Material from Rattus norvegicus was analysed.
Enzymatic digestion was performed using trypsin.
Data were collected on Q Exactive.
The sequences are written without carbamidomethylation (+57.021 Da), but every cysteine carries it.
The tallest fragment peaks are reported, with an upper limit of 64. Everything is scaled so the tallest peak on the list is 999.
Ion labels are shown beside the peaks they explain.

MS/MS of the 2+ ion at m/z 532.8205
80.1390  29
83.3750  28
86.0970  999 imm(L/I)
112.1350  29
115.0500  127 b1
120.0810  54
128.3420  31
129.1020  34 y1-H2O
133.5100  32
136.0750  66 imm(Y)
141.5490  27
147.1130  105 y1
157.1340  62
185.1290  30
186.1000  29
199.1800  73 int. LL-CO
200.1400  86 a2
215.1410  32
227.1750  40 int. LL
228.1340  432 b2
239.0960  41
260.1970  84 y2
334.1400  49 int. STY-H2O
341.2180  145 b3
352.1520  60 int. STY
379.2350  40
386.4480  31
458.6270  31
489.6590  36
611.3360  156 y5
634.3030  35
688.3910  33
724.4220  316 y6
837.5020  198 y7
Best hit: [Carbamyl]-ALLLSTYIK
Confidence: 0.85
Could also be: none
PTMs: carbamylation on the N-terminus; Formula: C50H85N11O14; Monoisotopic mass: 1063.6277 Da; Intensity explained: 83%; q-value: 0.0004; Precursor neutral mass: 1063.626 Da